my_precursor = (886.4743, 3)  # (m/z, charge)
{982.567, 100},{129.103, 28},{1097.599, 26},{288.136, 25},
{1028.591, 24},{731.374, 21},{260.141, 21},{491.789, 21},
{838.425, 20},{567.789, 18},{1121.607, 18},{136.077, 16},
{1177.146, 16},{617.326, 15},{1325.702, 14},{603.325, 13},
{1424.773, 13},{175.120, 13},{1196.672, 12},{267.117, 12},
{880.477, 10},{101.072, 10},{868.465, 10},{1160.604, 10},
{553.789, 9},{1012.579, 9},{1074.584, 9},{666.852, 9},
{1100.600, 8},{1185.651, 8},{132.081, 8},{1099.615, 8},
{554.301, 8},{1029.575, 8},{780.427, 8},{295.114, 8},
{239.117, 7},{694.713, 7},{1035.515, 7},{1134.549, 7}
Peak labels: 982.57 -> y9, 1097.60 -> y10, 288.14 -> b2, 1028.59 -> y19++, 731.37 -> b13++, 260.14 -> a2, 491.79 -> y9++, 838.43 -> b15++, 567.79 -> b10++, 1121.61 -> y21++, 1177.15 -> y22-NH3++, 617.33 -> b11++, 1325.70 -> y12, 1424.77 -> y13, 175.12 -> y1, 1196.67 -> y11, 880.48 -> parent-H2O+++, 101.07 -> Q immonium, 666.85 -> b12++, 1185.65 -> y22++, 1134.55 -> b10
Match: TWQGEPLKGHVVEVDPGQALLEVR 90%
Chemical formula: C119H189N33O36
Calculated mass: 2656.3973 Da
Precursor error: +1.4 ppm
Explained intensity: 68%
Backbone bonds with an ion: 10 of 23
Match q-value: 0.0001
Source protein: Copper amine oxidase N-terminal domain-containing protein (SAMN02745219_02176, A0A1M6I0Y8)
Neutral mass: 2656.401 Da
Stretches of unproven order: T1-W2, G4-E5, P6-H10, P16-V23

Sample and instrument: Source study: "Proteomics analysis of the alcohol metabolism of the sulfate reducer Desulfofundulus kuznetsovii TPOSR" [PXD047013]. Organism(s): Desulfofundulus sp. TPOSR. Digested with trypsin. Acquisition details: instrument Orbitrap Exploris 480, fragmentation HCD.